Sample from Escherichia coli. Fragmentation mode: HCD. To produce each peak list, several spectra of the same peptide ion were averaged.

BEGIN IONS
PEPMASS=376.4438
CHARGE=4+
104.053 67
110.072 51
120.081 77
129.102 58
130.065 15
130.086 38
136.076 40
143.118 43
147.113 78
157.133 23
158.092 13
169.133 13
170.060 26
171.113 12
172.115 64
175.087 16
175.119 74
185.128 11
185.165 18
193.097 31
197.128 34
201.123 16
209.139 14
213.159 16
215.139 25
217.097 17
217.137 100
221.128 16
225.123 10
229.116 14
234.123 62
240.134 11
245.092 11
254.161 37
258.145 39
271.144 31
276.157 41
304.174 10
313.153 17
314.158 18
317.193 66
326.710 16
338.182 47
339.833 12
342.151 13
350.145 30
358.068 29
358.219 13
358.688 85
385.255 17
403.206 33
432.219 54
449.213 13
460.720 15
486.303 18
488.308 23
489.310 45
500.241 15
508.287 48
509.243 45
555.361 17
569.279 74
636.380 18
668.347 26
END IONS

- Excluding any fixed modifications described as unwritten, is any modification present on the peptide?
  Reportable modification: yes; deamidation on N11.

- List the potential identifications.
  MIAGLPDHVHN[Deamidated]AAR, 0.99

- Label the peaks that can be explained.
  - 104.05: immonium M
- 110.07: immonium H
- 158.09: y1-NH3
- 175.12: y1
- 217.14: a2
- 317.19: y3
- 339.83: y9 3+
- 350.15: internal-PDH
- 403.21: y7 2+
- 432.22: y4
- 449.21: internal-PDHV
- 460.72: y8 2+
- 500.24: y9-H2O 2+
- 509.24: y9 2+
- 569.28: y5
- 668.35: y6

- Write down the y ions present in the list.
  y1, y3, y4, y5, y6, y7, y8 and y9.